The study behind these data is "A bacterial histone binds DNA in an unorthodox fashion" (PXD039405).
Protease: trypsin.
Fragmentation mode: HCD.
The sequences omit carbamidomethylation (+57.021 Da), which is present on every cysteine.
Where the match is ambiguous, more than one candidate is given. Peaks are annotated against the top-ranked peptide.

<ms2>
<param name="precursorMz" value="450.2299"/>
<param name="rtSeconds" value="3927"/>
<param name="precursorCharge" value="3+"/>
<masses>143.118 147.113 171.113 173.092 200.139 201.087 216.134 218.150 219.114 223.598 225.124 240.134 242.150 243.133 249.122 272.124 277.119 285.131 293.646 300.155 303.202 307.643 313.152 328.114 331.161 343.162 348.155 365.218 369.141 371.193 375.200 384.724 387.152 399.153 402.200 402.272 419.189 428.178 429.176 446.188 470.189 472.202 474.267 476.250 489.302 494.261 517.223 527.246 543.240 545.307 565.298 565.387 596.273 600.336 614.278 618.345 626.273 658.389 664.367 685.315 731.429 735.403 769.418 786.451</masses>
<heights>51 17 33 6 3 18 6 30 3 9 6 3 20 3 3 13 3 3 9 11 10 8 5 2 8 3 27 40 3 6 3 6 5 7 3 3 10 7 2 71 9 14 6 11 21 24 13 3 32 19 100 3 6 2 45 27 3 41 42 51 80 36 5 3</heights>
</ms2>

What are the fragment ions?
AV-CO internal (143.118); y1 (147.113); AV internal (171.113); AE-CO internal (173.092); y2-H2O (200.139); AE internal (201.087); b2 (216.134); y2 (218.150); FA internal (219.114); b4++ (223.598); PAA internal (240.134); AAV internal (242.150); EF-CO internal (249.122); b5++ (272.124); EF internal (277.119); VAE internal (300.155); b6++ (307.643); b3-H2O (313.152); DDP internal (328.114); b3 (331.161); b7++ (343.162); AEF internal (348.155); y3 (365.218); AVAE internal (371.193); DDPA internal (399.153); b4-H2O (428.178); b4 (446.188); y4-H2O (476.250); y4 (494.261); b5 (543.240); y5 (565.298); b6 (614.278); y6 (664.367); b7 (685.315); y7 (735.403)

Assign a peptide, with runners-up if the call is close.
SKDDPAAVAEFAK (firm)

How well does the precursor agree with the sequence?
The error is +0.6 ppm relative to the theoretical m/z of 450.2296.

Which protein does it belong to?
Cytochrome c domain-containing protein (Bd0284, Q6MR17, Bdellovibrio bacteriovorus), residues 163 to 175.

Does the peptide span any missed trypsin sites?
1 altogether: after K2.

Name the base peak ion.
Ion: y5. m/z: 565.298. Corresponds to the last 5 residues (AEFAK), charge 1+.